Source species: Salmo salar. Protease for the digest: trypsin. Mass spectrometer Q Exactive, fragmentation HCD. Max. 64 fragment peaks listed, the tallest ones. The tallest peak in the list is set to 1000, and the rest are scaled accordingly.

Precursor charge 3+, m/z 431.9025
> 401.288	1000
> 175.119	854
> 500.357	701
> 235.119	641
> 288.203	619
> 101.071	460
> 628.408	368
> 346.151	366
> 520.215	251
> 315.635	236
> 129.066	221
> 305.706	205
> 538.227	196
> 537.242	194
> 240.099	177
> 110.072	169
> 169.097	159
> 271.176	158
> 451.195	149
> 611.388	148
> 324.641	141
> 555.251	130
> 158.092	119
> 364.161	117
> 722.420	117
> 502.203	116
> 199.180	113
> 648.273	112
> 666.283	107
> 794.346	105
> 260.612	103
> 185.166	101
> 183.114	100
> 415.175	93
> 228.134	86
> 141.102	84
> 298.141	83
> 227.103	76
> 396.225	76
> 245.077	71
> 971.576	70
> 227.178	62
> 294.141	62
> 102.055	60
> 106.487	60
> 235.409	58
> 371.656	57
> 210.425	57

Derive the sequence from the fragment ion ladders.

Precursor m/z 431.9025 at 3+ works out to 1292.686 Da neutral mass.

Here is the y series, read from the C-terminus and starting from water plus a proton (19.018):
y1 175.119: +156.101 = R
y2 288.203: +113.084 = L/I
y3 401.288: +113.085 = L/I
y4 500.357: +99.069 = V
y5 628.408: +128.051 = Q
From the final y ion to the full peptide (MH+): 665.28 = residues left unassigned

b ions in order from the N-terminus, measured from a proton (1.007):
b2 235.119: +234.112 = a gap consistent with A + Y, or F + S, or H + P
b3 364.161: +129.042 = E
b4 451.195: +87.034 = S
b5 538.227: +87.032 = S
b6 666.283: +128.056 = Q
b7 794.346: +128.063 = Q

From these steps alone: <234.112>ESSQQVLLR. Read L as L or I.

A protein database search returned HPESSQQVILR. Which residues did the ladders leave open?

234.112 = HP (calculated 234.112)
Peptide mass: 1292.684 Da (calculated).

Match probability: 99%
Annotation: imm(Q) = 101.071; imm(E) = 102.055; imm(H) = 110.072; y_1-NH3 = 158.092; y_1 = 175.119; int IL-CO = 199.180; int PE = 227.103; int IL = 227.178; int QV = 228.134; b_2 = 235.119; b_5-H2O++ = 260.612; y_2-NH3 = 271.176; y_2 = 288.203; b_6-H2O++ = 324.641; b_3-H2O = 346.151; b_3 = 364.161; y_3 = 401.288; b_4 = 451.195; y_4 = 500.357; b_5-H2O = 520.215; b_5 = 538.227; y_5-NH3 = 611.388; y_5 = 628.408; b_6-H2O = 648.273; b_6 = 666.283; b_7 = 794.346